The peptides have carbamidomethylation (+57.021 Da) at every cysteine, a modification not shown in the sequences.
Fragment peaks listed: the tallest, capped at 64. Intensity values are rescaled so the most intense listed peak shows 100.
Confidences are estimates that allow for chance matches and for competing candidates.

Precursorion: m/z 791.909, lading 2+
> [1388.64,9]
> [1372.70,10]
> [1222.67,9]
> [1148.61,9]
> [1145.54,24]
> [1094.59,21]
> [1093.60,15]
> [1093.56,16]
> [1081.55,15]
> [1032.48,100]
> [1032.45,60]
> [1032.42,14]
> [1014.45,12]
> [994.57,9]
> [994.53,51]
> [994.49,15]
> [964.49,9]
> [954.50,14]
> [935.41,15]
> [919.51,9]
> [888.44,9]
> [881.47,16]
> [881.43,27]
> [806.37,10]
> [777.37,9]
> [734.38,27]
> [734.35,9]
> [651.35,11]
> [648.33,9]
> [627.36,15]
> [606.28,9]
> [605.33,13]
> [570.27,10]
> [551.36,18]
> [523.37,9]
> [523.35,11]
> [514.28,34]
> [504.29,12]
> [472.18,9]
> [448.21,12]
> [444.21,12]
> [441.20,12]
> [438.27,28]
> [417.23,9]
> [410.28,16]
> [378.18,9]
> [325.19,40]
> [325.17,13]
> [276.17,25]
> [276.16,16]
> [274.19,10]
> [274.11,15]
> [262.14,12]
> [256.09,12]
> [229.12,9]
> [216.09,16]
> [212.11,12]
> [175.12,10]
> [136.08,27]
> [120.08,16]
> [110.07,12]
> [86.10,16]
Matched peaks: 175.12 (y1); 448.21 (y4); 806.37 (y8); 935.41 (y9); 1032.45 (y10); 1145.54 (y11); 325.19 (b3); 438.27 (b4); 551.36 (b5); 1014.45 (y10-18); 86.10 (Imm-L/I)
Likeliest peptide: IPNLLPEGSVDGDTR (prob. 99%)
Mods: none
Chemical formula: C67H111N19O25
Calculated monoisotopic mass: 1581.7999 Da
Matched intensity: 23%
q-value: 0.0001
From protein: Plasminogen activator inhibitor 2 (SERPINB2, P05120)

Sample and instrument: The sample derives from Homo sapiens. Conditions of this sample: strain: TIG-120; material: dermal fibroblast cells. Enzymatic digestion was performed using trypsin. Instrument used: TripleTOF 5600.